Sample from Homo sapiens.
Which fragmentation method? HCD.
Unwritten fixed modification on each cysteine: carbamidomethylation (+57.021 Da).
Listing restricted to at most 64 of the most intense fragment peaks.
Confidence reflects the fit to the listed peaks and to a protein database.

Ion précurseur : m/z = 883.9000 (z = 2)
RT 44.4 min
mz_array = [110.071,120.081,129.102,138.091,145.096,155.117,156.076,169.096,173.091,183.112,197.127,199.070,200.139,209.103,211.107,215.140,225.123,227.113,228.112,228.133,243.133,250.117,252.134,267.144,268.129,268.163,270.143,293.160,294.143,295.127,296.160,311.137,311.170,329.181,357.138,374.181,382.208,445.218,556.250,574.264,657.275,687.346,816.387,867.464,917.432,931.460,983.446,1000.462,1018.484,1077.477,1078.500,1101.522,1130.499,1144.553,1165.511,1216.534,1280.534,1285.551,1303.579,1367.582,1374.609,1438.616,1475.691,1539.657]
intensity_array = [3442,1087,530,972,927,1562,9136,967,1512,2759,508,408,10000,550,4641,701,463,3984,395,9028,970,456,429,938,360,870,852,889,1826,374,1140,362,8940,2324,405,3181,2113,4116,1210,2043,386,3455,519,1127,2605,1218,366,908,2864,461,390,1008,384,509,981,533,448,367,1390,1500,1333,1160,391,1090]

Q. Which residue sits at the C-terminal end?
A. H, that is, histidine.

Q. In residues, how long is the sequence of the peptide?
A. A total of 16 residues.

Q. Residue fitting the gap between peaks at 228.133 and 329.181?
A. Peak-to-peak difference 101.048; matches threonine (T), residue mass 101.048.

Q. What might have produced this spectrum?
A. {"NLTASDM[+15.9949]TTELEAFAH": 0.90}

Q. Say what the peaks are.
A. immonium H at 110.071; immonium F at 120.081; TA-CO internal at 145.096; y1+ at 156.076; TA internal at 173.091; LT-H2O internal at 197.127; a2+ at 200.139; y2-H2O+ at 209.103; b2-NH3+ at 211.107; LT internal at 215.140; EL-H2O internal at 225.123; y2+ at 227.113; b2+ at 228.133; EL internal at 243.133; b3-H2O+ at 311.170; b3+ at 329.181; y3+ at 374.181; b4-H2O+ at 382.208; y4+ at 445.218; y5-H2O+ at 556.250; y5+ at 574.264; y6+ at 687.346; y7+ at 816.387; y8+ at 917.432; y9-H2O+ at 1000.462; y9+ at 1018.484; y10-CH4SO+ at 1101.522; y10+ at 1165.511; y11+ at 1280.534; y12-CH4SO+ at 1303.579; y12+ at 1367.582; y13-CH4SO+ at 1374.609; y13+ at 1438.616; y14+ at 1539.657

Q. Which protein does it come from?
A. Caspase-1 (CASP1, P29466), residues 205 to 220.